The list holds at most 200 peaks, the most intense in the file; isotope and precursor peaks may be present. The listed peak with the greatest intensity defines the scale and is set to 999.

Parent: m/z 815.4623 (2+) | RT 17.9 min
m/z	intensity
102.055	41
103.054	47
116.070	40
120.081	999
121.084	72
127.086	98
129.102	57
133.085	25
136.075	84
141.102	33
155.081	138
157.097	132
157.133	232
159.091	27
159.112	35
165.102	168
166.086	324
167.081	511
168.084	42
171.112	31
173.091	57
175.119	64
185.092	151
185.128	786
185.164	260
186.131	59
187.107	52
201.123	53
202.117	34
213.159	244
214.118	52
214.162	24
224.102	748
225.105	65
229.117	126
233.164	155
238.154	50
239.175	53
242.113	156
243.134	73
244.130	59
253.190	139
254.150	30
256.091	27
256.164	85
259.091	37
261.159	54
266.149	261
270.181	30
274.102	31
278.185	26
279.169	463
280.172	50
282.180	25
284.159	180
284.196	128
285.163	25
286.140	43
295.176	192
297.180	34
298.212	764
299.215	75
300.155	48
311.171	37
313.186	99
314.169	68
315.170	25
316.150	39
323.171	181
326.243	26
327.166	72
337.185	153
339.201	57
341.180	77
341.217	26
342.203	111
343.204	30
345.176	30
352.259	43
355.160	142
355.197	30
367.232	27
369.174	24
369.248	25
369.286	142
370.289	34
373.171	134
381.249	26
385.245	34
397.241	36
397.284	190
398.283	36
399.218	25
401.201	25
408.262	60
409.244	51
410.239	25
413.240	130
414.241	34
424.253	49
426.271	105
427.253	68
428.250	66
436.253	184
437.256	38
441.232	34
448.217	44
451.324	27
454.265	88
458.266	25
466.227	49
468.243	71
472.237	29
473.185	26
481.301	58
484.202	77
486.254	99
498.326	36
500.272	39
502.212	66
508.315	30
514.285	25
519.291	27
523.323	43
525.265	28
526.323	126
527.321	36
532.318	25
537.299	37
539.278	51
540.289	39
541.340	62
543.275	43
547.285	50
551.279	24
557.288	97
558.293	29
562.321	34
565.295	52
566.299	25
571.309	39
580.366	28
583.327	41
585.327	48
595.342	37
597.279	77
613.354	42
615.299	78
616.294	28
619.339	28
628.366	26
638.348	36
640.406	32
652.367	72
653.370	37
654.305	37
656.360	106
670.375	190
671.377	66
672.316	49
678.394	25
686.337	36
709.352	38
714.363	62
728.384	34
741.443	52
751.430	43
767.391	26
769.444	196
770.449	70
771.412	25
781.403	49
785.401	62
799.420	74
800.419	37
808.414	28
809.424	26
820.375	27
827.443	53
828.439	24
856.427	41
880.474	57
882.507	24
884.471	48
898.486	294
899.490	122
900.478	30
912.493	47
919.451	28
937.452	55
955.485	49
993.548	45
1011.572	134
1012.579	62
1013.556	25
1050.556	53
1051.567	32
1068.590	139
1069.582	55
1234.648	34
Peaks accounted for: y1 +F (166.09) | y2 +L (279.17) | y5 +PSV (562.32) | y6 +G (619.34) | b2 +LA (185.13) | b3 +L (298.21) | b4 +V (397.28) | b5 +E (526.32) | b6 +S (613.35) | b7 +G (670.38) | b8 +V (769.44) | b9 +E (898.49) | b10 +L (1011.57) | b11 +G (1068.59) | y2-H2O (261.16) | b5-H2O (508.32) | b6-H2O (595.34) | b7-H2O (652.37) | b8-H2O (751.43) | b9-H2O (880.47) | a2 (157.13) | a4 (369.29) | a5 (498.33) | int GPS-H2O (224.10) | int GPS (242.11) | int SGV (244.13) | int ESG-H2O (256.09) | int PSV-H2O (266.15) | int ESG (274.10) | int PSV (284.16) | int ALV (284.20) | int GVE (286.14) | int ELG (300.16) | int VES (316.15) | int GPSV (341.18) | int LVE (342.20) | int LGPS (355.20) | int VESG (373.17) | int PSVL (397.24) | int ALVE (413.24) | immonium E (102.06) | immonium F (120.08) | immonium F iso1 (121.08) | b2 iso1 (186.13) | int GPS-H2O iso1 (225.11) | y2 iso1 (280.17) | int PSV iso1 (285.16) | b3 iso1 (299.22) | int LVE iso1 (343.20) | a4 iso1 (370.29) | b4 iso1 (398.28) | int ALVE iso1 (414.24) | b7-H2O iso1 (653.37) | b7 iso1 (671.38) | b8 iso1 (770.45) | b9 iso1 (899.49) | b10 iso1 (1012.58)
First choice: LALVESGVELGPSVLF (very strong)
Mods: none
Formula: C76H124N16O23
Intensity explained: 50%
Bond coverage: 12 of 15
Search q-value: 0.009
Observed mass: 1628.910 Da
Stretches of unproven order: L1-A2, P12-V14

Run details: Digestion enzyme: trypsin. Tandem mass spectra were obtained on Q Exactive.